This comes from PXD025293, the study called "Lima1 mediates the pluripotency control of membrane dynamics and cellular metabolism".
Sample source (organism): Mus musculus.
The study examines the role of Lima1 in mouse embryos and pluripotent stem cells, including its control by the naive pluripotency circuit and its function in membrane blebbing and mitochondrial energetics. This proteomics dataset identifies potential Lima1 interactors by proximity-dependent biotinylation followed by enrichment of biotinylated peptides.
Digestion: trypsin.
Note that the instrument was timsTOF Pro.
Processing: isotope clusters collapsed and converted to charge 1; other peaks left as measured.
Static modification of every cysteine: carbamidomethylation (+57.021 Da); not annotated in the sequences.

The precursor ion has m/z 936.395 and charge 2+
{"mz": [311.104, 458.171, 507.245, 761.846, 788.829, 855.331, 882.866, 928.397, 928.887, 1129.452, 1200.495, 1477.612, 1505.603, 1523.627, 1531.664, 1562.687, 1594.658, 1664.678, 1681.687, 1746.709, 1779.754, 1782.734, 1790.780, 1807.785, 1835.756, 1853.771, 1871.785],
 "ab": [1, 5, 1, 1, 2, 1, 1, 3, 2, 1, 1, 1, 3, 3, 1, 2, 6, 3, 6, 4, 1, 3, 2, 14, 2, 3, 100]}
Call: M[Oxidation]YFLTAHHCGMGTASTA
Probability: 0.99
Formula: C79H118N22O25S3
Calculated mass: 1870.7801 Da
Share of listed intensity explained: 78%
From protein: Protease 1 (P15636)
Protein positions: 255-271
Organism: Achromobacter lyticus
Neutral mass: 1870.775 Da
Peak labels: b2 311.104; b3 458.171; y6 507.245; b14-H2O^2+ 788.829; y9 855.331; b16-H2O^2+ 882.866; y11 1129.452; y12 1200.495; b13-H2O 1505.603; b13 1523.627; b14 1594.658; b15 1681.687; b16 1782.734; parent 1871.785